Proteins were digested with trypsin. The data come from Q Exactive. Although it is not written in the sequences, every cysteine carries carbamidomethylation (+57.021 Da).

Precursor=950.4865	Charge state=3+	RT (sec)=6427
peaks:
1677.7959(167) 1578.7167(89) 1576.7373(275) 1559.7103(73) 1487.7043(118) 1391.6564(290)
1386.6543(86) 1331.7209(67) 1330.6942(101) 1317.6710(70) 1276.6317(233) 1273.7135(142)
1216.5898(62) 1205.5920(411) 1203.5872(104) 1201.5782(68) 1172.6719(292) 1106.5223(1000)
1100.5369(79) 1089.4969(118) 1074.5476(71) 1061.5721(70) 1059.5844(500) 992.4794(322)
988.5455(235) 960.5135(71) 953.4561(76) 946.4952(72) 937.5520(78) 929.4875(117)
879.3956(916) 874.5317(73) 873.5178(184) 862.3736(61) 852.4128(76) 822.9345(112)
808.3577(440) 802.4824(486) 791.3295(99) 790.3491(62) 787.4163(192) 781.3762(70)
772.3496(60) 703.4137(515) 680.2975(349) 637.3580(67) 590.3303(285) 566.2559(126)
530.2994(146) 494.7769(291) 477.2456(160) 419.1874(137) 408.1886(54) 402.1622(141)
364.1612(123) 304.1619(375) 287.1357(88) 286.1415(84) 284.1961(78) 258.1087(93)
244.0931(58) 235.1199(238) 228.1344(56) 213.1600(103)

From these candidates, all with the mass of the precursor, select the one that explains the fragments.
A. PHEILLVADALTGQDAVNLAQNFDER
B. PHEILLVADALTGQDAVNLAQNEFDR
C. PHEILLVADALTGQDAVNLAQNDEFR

The answer is A. Matching b and y ions: 30 for A, 28 for B and 28 for C.

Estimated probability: 99%
Peaks accounted for:
213.1600 → int LV
228.1344 → int NL
235.1199 → b2
244.0931 → int QD
258.1087 → int ADA
284.1961 → int LVA
286.1415 → int VAD
287.1357 → y2-NH3
304.1619 → y2
364.1612 → b3
402.1622 → y3-NH3
419.1874 → y3
477.2456 → b4
494.7769 → b9^2
530.2994 → b10^2
566.2559 → y4
590.3303 → b5
637.3580 → b12^2
680.2975 → y5
703.4137 → b6
787.4163 → b15^2
790.3491 → y6-H2O
791.3295 → y6-NH3
802.4824 → b7
808.3577 → y6
822.9345 → b16^2
862.3736 → y7-NH3
873.5178 → b8
879.3956 → y7
929.4875 → b18^2
988.5455 → b9
992.4794 → y8
1059.5844 → b10
1089.4969 → y9-NH3
1106.5223 → y9
1172.6719 → b11
1205.5920 → y10
1273.7135 → b12
1276.6317 → y11
1391.6564 → y12
1559.7103 → y14-NH3
1576.7373 → y14
1677.7959 → y15